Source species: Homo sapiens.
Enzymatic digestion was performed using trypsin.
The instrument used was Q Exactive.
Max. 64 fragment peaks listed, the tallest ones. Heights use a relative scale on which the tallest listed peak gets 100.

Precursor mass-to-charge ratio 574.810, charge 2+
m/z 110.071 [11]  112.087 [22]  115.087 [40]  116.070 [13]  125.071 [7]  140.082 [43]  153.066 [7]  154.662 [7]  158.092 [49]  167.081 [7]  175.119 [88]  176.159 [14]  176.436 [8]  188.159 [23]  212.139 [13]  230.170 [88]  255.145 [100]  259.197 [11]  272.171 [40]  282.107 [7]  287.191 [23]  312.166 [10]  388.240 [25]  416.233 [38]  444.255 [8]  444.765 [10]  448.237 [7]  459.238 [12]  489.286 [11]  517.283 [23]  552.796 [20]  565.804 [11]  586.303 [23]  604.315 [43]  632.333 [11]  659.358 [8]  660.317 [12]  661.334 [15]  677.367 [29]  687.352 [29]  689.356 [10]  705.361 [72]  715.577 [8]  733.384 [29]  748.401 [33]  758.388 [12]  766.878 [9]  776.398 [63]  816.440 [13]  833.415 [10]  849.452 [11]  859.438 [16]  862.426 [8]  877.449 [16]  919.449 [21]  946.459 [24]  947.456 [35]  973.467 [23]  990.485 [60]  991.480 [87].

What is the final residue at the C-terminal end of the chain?
The residue is arginine (R).

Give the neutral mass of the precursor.
Applying (m/z − 1.00728) × 2 yields 1147.605 Da.

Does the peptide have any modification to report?
Yes; a TMT 6/10/11-plex tag on the N-terminus.

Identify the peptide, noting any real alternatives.
[TMT6plex]-GETSTATPR (high)

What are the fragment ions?
255.15 y2-NH3, 175.12 y1, 230.17 whole tag, 705.36 b5, 776.40 b6, 158.09 y1-NH3, 604.32 b4, 272.17 y2, 416.23 b2, 748.40 a6, 687.35 b5-H2O, 733.38 y7, 677.37 a5, 388.24 a2, 586.30 b4-H2O, 287.19 b1, 517.28 b3, 112.09 imm R-NH3, 877.45 b7, 859.44 b7-H2O, 758.39 b6-H2O, 632.33 y6, 849.45 a7, 259.20 a1, 489.29 a3, 565.80 precursor-H2O++, 862.43 y8, 444.26 y4

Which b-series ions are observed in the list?
b1, b2, b3, b4, b5, b6 and b7.

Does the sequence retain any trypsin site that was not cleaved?
It has none.

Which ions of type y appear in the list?
y1, y2, y4, y6, y7 and y8.

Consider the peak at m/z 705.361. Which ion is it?
m/z 705.361 is identified as b5, representing the first 5 residues (GETST), charge 1+.